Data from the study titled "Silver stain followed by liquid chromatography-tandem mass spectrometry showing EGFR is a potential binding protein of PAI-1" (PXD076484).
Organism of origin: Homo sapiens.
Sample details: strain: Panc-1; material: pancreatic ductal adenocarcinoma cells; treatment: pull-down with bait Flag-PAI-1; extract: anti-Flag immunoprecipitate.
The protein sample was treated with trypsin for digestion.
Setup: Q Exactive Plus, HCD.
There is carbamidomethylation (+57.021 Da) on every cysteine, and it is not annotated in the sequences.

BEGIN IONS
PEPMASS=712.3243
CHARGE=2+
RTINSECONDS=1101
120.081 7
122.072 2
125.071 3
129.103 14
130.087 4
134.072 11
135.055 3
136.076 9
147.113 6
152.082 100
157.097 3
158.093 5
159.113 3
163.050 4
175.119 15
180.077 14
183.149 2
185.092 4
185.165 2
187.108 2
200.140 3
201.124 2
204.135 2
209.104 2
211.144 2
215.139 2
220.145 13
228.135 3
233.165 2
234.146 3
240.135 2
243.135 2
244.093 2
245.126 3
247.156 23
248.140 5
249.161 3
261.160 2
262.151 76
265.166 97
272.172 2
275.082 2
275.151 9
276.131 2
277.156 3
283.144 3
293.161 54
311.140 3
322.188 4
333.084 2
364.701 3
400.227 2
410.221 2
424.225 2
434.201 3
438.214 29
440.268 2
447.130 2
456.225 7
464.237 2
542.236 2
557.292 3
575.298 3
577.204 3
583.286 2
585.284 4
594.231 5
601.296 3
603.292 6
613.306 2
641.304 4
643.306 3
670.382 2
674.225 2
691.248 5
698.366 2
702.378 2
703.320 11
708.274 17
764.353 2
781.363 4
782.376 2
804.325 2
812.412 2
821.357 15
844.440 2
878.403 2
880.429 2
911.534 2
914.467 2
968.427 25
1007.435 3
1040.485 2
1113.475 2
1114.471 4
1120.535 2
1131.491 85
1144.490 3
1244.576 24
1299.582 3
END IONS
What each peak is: y1 +R = 175.119, y2 +S = 262.151, y4 +GD = 434.201, y5 +C = 594.231, y6 +N = 708.274, y7 +I = 821.357, y8 +F = 968.427, y9 +Y = 1131.491, y10 +I = 1244.576, b1 +[Acetyl]-H = 180.077, b2 +I = 293.161, b3 +Y = 456.225, b4 +F = 603.292, y1-NH3 = 158.093, y2-NH3 = 245.126, y5-NH3 = 577.204, y6-NH3 = 691.248, y7-NH3 = 804.325, y9-H2O = 1113.475, y9-NH3 = 1114.471, b2-H2O = 275.151, b3-H2O = 438.214, b4-H2O = 585.284, b5-H2O = 698.366, b6-H2O = 812.412, b9-H2O = 1144.490, a1 = 152.082, a2 = 265.166, a4 = 575.298, p-H2O++ = 703.320, IN-CO internal = 200.140, IN internal = 228.135, FI-CO internal = 233.165, IY-CO internal = 249.161, FI internal = 261.160, NC internal = 275.082, IY internal = 277.156, YF-CO internal = 283.144, YF internal = 311.140, CGD internal = 333.084, IYF internal = 424.225, NCGD internal = 447.130, Imm-F = 120.081, Imm-Y = 136.076
Best candidate: [Acetyl]-HIYFINCGDSR
Confidence: 0.85
Mods: acetylation on the N-terminus
Chemical formula: C62H90N18O19S
Explained intensity: 78%
From protein: Protein phosphatase 1B (PPM1B, O75688)
Location: 143-153
Organism: Homo sapiens